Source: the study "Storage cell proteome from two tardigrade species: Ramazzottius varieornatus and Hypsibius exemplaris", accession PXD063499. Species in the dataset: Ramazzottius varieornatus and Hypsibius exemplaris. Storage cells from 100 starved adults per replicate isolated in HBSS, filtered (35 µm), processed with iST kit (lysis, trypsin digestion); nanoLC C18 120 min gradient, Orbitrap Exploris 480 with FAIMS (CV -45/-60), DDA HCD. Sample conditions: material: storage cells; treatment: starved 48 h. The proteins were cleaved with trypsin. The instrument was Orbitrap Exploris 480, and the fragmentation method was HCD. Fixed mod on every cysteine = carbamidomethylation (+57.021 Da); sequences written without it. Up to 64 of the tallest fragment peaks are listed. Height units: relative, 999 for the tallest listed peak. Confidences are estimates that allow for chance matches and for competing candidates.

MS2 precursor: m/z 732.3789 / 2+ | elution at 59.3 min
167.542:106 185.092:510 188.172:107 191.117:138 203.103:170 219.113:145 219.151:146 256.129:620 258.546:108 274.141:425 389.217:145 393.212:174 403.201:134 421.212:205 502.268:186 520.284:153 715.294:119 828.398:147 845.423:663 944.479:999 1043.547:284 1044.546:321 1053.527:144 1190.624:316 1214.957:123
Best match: TTAFVVINNDNQK, very high, 99%
Modified residues: none; Calculated monoisotopic mass: 1462.7416 Da; Error: +1.1 ppm; Share of listed intensity explained: 86%; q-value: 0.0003
Assignments: 389.22 = y(3) | 845.42 = y(7) | 944.48 = y(8) | 1043.55 = y(9) | 1190.62 = y(10) | 203.10 = b(2) | 274.14 = b(3) | 421.21 = b(4) | 520.28 = b(5) | 715.29 = y(6)-NH3 | 828.40 = y(7)-NH3 | 185.09 = b(2)-H2O | 256.13 = b(3)-H2O | 403.20 = b(4)-H2O | 502.27 = b(5)-H2O | 191.12 = AF-CO internal | 219.11 = AF internal | 1044.55 = y(9) M+1